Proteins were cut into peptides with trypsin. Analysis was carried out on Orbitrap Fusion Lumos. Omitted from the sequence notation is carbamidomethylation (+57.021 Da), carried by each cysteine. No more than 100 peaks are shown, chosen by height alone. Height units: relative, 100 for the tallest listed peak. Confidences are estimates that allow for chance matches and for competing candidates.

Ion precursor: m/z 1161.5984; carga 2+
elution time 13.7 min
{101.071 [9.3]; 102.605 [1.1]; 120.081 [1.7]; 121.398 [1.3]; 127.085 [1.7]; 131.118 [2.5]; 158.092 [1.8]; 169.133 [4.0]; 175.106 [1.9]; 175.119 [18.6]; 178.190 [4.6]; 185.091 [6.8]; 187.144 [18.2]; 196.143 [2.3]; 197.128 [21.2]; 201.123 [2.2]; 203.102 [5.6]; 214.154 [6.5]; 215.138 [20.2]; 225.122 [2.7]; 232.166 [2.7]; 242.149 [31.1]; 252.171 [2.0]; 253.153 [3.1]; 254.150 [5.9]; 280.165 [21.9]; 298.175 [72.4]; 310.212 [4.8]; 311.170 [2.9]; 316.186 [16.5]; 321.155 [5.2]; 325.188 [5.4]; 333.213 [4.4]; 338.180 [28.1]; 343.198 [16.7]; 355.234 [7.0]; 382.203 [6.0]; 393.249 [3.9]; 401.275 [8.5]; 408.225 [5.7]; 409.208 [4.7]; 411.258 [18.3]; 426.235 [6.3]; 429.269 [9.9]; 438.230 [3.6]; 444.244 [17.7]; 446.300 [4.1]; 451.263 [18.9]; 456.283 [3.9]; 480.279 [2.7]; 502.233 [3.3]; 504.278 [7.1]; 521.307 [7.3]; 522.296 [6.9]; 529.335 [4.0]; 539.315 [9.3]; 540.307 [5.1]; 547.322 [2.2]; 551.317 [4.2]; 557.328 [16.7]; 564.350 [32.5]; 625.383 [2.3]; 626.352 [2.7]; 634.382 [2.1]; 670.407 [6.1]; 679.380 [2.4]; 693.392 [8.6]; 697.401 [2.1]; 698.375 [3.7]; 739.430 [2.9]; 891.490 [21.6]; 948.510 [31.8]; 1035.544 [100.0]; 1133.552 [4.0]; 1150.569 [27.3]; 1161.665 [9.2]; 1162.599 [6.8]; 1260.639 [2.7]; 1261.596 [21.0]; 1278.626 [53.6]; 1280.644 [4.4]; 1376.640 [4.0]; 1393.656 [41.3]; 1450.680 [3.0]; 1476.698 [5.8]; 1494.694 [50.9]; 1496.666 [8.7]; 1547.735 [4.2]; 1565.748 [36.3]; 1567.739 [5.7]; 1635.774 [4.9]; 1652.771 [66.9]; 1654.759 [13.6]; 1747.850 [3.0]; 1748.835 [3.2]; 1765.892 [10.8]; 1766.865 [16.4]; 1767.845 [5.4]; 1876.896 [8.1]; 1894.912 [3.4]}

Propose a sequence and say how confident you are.
ITTLQLSATDQDSGPTELIYR
P(correct): 99%

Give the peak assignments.
imm(Q) 101.071 | y1-NH3 158.092 | int. TT-CO 175.106 | y1 175.119 | int. TT-H2O 185.091 | a2 187.144 | b2-H2O 197.128 | int. LS 201.123 | int. TT 203.102 | int. LQ-CO 214.154 | b2 215.138 | int. LQ 242.149 | b3-H2O 298.175 | b3 316.186 | y2-NH3 321.155 | int. TLQ-H2O 325.188 | y2 338.180 | int. TLQ 343.198 | int. LQL 355.234 | a4 401.275 | b4-H2O 411.258 | b4 429.269 | int. TTLQ 444.244 | y3 451.263 | int. TLQL 456.283 | a5 529.335 | b5-H2O 539.315 | b5-NH3 540.307 | y4-NH3 547.322 | b5 557.328 | y4 564.350 | b6 670.407 | y5 693.392 | b7-H2O 739.430 | y7 891.490 | y8 948.510 | y9 1035.544 | y10-NH3 1133.552 | y10 1150.569 | y11-NH3 1261.596 | y11 1278.626 | y12-NH3 1376.640 | y12 1393.656 | y13-H2O 1476.698 | y13 1494.694 | y14-H2O 1547.735 | y14 1565.748 | y15 1652.771 | y16-H2O 1747.850 | y17-NH3 1876.896

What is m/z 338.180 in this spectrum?
You are looking at y2 at m/z 338.180, which corresponds to the last 2 residues (YR), charge 1+.

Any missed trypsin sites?
There are none.

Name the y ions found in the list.
y1, y2, y3, y4, y5, y7, y8, y9, y10, y11, y12, y13, y14 and y15.